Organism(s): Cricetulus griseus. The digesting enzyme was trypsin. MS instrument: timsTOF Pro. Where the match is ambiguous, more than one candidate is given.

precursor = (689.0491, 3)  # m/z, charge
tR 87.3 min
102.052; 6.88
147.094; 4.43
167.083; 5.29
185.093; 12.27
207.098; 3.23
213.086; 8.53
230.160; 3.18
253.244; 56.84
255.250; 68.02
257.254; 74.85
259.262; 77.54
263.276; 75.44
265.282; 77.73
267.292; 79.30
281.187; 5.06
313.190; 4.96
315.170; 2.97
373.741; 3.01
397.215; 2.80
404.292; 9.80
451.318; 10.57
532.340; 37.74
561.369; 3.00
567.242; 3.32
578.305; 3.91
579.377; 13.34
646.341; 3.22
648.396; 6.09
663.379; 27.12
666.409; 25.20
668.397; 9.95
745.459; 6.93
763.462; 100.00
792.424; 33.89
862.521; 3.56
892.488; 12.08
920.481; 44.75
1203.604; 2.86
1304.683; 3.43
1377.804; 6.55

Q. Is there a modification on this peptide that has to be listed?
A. Yes, modified as follows: a TMTpro tag on the N-terminus and a TMTpro tag on K13.

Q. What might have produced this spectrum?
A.
- [+304.2071]-VQMEQPDAVPSQK[+304.2071] (prob. 99%)

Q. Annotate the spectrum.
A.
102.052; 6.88 unknown
147.094; 4.43 unknown
167.083; 5.29 unknown
185.093; 12.27 unknown
207.098; 3.23 unknown
213.086; 8.53 unknown
230.160; 3.18 unknown
253.244; 56.84 unknown
255.250; 68.02 unknown
257.254; 74.85 unknown
259.262; 77.54 unknown
263.276; 75.44 unknown
265.282; 77.73 unknown
267.292; 79.30 unknown
281.187; 5.06 unknown
313.190; 4.96 unknown
315.170; 2.97 unknown
373.741; 3.01 unknown
397.215; 2.80 unknown
404.292; 9.80 unknown
451.318; 10.57 y1
532.340; 37.74 b2
561.369; 3.00 y2-18
567.242; 3.32 unknown
578.305; 3.91 unknown
579.377; 13.34 y2
646.341; 3.22 unknown
648.396; 6.09 y3-18
663.379; 27.12 b3
666.409; 25.20 y3
668.397; 9.95 unknown
745.459; 6.93 unknown
763.462; 100.00 y4
792.424; 33.89 b4
862.521; 3.56 unknown
892.488; 12.08 a5
920.481; 44.75 b5
1203.604; 2.86 b8
1304.683; 3.43 unknown
1377.804; 6.55 unknown

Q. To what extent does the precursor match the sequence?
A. Taking 689.0463 as the calculated m/z, the error equals +4.1 ppm.

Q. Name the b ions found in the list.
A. b2, b3, b4, b5 and b8.

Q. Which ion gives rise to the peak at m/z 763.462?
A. m/z 763.462 is assigned as y4, that is, the last 4 residues (PSQK), charge 1+.